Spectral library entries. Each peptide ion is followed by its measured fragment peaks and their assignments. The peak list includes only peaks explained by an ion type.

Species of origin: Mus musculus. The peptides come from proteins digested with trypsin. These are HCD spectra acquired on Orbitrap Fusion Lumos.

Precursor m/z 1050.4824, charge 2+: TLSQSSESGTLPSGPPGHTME
187.145 24 a2
215.140 18 b2
216.099 15 internal SQ
284.163 5 b3-18
302.173 4 b3
303.133 8 internal SQS
412.222 4 b4-18
671.284 15 y6
715.326 4 b7-18
750.324 6 y7-18
768.339 57 y7
807.356 6 y8-18
825.359 27 y8
894.382 4 y9-18
912.393 11 y9
960.436 7 b10-18
991.443 18 y10-18
1009.444 100 y10
1122.520 12 y11
1223.573 5 y12
1280.592 12 y13
1349.622 6 y14-18
1367.620 16 y14
1496.665 7 y15
1583.695 10 y16
1652.715 4 y17-18
1670.725 12 y17
Chance of being right: 0.99

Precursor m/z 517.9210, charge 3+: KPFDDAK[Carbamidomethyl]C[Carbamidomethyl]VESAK
120.080 23 imm(F)
129.102 100 y1-18
130.086 42 y1-17
133.043 12 imm(C(cam))
147.113 52 y1
217.134 64 internal PF-28
218.149 26 y2
226.155 11 b2
232.112 21 internal C[Carbamidomethyl]V-28
245.129 20 internal PF
260.107 15 internal C[Carbamidomethyl]V
305.183 46 y3
360.156 28 internal PFD
378.132 16 internal FDD
389.151 12 internal C[Carbamidomethyl]VE
416.215 18 y4-18
434.226 33 y4
439.724 13 y7(2+)
533.293 30 y5
586.254 12 b5-17
590.272 16 y10(2+)
603.278 21 b5
663.803 23 y11(2+)
693.324 83 y6
712.331 29 y12(2+)
731.332 10 internal PFDDAK[Carbamidomethyl]
878.435 17 y7
949.472 18 y8
1064.498 14 y9
1179.526 27 y10
1326.590 13 y11
Chance of being right: 0.90